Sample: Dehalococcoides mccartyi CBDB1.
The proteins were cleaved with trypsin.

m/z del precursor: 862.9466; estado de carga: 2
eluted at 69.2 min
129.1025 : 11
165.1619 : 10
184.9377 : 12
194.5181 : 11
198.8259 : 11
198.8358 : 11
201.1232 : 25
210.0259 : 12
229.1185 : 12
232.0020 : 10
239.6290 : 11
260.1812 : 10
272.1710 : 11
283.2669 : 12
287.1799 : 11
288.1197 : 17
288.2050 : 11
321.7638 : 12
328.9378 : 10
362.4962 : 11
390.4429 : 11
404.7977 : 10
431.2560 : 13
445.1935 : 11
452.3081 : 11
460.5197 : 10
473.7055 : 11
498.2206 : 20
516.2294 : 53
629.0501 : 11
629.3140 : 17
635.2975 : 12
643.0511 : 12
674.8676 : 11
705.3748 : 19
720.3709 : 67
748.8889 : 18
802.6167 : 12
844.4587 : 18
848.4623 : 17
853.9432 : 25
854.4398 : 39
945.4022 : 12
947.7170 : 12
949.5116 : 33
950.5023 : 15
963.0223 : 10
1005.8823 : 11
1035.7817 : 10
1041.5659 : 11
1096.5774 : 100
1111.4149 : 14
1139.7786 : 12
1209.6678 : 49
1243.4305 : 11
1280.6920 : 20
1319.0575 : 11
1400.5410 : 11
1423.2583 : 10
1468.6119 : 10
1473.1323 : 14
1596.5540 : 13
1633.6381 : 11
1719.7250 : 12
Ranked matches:
1. DLSEAIFTKPNNTFK 65%
2. DISEAIFTKPNNTFK 35%
These differ only by I and L, which have the same mass.
Neutral mass: 1723.879 Da
Assignments, assuming the first:
y1-H2O 129.1025
a2 201.1232
b2 229.1185
int SEA 288.1197
b4 445.1935
b5-H2O 498.2206
b5 516.2294
b6 629.3140
y12++ 705.3748
y6 720.3709
y13++ 748.8889
y7 848.4623
parent-H2O++ 853.9432
parent-NH3++ 854.4398
y8 949.5116
y9 1096.5774
y10 1209.6678
y11 1280.6920